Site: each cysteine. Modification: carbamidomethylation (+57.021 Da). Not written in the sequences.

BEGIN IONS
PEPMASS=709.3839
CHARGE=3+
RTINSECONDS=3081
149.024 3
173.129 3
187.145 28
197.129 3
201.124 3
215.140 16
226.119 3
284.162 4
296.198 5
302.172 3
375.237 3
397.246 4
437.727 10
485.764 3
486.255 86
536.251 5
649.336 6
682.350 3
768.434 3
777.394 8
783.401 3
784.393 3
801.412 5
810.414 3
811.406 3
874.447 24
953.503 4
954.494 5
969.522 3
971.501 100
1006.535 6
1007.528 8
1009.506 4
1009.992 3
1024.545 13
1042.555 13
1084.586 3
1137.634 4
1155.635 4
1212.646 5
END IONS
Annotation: 375.237 = y3 | 777.394 = y6 | 874.447 = y7 | 437.727 = y7++ | 486.255 = y8++ | 1084.586 = y9 | 1212.646 = y11 | 215.140 = b2 | 302.172 = b3 | 801.412 = b8 | 1042.555 = b11 | 1155.635 = b12 | 197.129 = b2-H2O | 284.162 = b3-H2O | 397.246 = b4-H2O | 783.401 = b8-H2O | 784.393 = b8-NH3 | 953.503 = b10-H2O | 954.494 = b10-NH3 | 1024.545 = b11-H2O | 1137.634 = b12-H2O | 187.145 = a2 | 173.129 = int(LS-CO) | 201.124 = int(LS)
Candidate sequences:
* TLSLSGNQLGALPPQ[Deamidated]LCSLR (very high)
PTMs: deamidation on Q15; Chemical formula: C91H156N26O30S; Calculated mass: 2125.1201 Da; Explained intensity: 62%; Source protein: Leucine-rich repeat-containing protein 57 (LRRC57, Q8N9N7); Location: 112-131; Organism: Homo sapiens; Neutral mass: 2125.130 Da

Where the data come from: Material from Homo sapiens was analysed. The protein sample was treated with trypsin for digestion. The fragmentation method was HCD.